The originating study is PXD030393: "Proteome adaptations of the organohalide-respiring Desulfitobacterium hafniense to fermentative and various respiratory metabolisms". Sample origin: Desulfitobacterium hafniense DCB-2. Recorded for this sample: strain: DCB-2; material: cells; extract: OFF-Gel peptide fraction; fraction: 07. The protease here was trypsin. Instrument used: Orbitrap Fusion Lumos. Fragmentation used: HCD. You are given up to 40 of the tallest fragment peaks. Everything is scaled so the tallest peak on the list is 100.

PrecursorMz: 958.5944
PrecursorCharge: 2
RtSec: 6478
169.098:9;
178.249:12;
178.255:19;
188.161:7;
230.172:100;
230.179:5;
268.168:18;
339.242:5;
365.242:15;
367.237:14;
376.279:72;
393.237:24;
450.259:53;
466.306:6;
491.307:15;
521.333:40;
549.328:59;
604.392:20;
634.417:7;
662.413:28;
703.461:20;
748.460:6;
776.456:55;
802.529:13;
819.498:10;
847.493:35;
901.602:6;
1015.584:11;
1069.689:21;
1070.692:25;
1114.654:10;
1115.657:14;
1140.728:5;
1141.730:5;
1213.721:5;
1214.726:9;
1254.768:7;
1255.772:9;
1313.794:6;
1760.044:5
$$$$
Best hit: [TMT6plex]-YGVINAPAVVVLDK[TMT6plex] - high, 99%
PTMs: a TMT 6/10/11-plex tag on the N-terminus and a TMT 6/10/11-plex tag on K14; Bonds covered: 12 of 13; Protein match: FAD-dependent pyridine nucleotide-disulphide oxidoreductase (Dhaf_0860, B8FX37); Location: 370-383; Neutral mass: 1915.174 Da
Fragment assignments: 376.279 y1; 491.307 y2; 604.392 y3; 703.461 y4; 802.529 y5; 901.602 y6; 1069.689 y8; 1140.728 y9; 1254.768 y10; 393.237 b1; 450.259 b2; 549.328 b3; 662.413 b4; 776.456 b5; 847.493 b6; 1015.584 b8; 1114.654 b9; 1213.721 b10; 365.242 a1; 521.333 a3; 634.417 a4; 748.460 a5; 819.498 a6; 169.098 AP internal; 268.168 PAV internal; 367.237 PAVV internal; 466.306 PAVVV internal; 230.172 cleaved tag; 1070.692 y8 13C; 1141.730 y9 13C; 1255.772 y10 13C